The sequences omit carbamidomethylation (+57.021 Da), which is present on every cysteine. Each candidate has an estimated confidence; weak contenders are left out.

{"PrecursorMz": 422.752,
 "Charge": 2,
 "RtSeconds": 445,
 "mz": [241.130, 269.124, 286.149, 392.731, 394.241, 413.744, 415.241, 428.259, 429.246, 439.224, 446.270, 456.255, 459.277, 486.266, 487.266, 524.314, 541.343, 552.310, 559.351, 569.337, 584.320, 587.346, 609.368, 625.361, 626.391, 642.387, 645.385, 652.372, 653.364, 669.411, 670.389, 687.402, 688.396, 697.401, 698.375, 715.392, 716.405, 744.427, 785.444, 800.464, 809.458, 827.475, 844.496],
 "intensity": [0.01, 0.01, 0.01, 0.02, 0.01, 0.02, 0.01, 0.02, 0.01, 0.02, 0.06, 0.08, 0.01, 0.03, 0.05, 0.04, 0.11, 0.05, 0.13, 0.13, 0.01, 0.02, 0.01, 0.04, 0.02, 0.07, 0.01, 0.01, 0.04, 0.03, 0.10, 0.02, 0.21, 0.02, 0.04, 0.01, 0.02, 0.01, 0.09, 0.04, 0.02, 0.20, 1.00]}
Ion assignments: y4 at 446.270; y5 +I at 559.351; y6 +E at 688.396; b2 +RE at 286.149; b4 +IG at 456.255; b5 +L at 569.337; b6 +T at 670.389; y4-H2O at 428.259; y4-NH3 at 429.246; y5-H2O at 541.343; b2-NH3 at 269.124; b4-NH3 at 439.224; b5-NH3 at 552.310; b6-H2O at 652.372; b6-NH3 at 653.364; a6 at 642.387; precursor-H2O++ at 413.744; precursor at 844.496
Candidates, best first:
#1 REIGLTR (0.99)
Mods: none
Molecular formula: C35H65N13O11
Theoretical neutral mass: 843.4926 Da
Bond coverage: 6 of 6
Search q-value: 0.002
Neutral mass: 843.489 Da
Termini: one end was not made by the enzyme

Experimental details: Protease used: trypsin. The peptides were measured on timsTOF Pro.